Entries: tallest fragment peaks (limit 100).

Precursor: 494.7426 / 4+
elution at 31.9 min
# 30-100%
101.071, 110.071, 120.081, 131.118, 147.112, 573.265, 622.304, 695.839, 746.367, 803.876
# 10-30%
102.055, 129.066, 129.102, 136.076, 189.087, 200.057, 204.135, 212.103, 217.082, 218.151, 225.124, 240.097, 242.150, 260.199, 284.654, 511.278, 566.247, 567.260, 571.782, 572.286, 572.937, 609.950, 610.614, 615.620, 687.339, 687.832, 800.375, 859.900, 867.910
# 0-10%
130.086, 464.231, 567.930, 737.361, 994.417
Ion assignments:
147.112  y1
260.199  y2
800.375  y6
571.782  y8++
622.304  y9++
695.839  y10++
464.231  y10+++
746.367  y11++
803.876  y12++
867.910  y13++
242.150  b2
610.614  b14+++
129.102  y1-H2O
130.086  y1-NH3
737.361  y11-H2O++
225.124  b2-NH3
189.087  int N(deam)T-CO
217.082  int N(deam)T
101.071  Q immonium
102.055  E immonium
110.071  H immonium
120.081  F immonium
572.286  y8++ M+1
ID: IQQN(deam)TFTRWC(cam)NEHLK (90%); IQQ(deam)NTFTRWC(cam)NEHLK (5%)
The site of the modification is ambiguous.
Modifications: deamidation on N4 and carbamidomethylation on C10
Precursor error: +2.2 ppm
Intensity explained: 65%
Order not shown by the fragments: I1-Q2, R8-W9, C10-H13

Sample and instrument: The sample was sourced from Homo sapiens. Digestion was done with trypsin. The spectra were recorded with HCD fragmentation.